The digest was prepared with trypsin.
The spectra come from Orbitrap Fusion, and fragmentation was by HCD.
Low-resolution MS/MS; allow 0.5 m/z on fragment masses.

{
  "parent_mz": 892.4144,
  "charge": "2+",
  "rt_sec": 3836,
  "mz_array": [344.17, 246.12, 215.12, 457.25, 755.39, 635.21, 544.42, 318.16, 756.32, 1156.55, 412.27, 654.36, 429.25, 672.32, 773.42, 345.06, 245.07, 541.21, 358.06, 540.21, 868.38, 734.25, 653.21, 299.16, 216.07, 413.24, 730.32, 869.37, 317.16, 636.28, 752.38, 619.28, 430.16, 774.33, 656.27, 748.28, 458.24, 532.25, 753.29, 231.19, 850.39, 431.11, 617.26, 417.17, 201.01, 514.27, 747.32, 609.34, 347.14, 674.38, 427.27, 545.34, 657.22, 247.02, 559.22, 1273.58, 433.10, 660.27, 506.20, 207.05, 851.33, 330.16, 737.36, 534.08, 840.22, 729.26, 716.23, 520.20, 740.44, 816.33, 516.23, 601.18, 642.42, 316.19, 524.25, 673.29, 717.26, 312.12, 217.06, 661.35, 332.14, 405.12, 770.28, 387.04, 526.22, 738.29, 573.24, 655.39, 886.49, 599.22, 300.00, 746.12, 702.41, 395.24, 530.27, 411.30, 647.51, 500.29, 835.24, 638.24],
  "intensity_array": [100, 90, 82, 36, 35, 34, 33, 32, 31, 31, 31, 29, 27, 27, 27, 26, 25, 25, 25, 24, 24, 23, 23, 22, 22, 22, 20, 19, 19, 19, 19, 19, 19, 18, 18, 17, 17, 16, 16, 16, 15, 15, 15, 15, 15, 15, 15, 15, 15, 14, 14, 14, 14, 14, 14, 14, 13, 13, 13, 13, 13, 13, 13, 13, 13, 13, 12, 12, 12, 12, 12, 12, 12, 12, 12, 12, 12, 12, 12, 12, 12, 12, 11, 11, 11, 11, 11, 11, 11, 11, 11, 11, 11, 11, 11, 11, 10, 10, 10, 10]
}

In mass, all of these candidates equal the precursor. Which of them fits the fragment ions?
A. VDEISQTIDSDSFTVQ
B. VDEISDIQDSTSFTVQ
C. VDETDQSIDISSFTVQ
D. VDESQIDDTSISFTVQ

(A)
Count of matched b and y ions: 9 for A, 6 for B, 4 for C and 7 for D.

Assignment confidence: 0.99
Annotation:
344.17 → b3
246.12 → y2
215.12 → b2
457.25 → b4
755.39 → b7-H2O
544.42 → b5
654.36 → b6-H2O
429.25 → a4
672.32 → b6
773.42 → b7
347.14 → y3
545.34 → b5 isotope
1273.58 → b12-NH3
330.16 → y3-NH3
316.19 → a3
673.29 → b6 isotope
526.22 → b5-H2O
886.49 → b8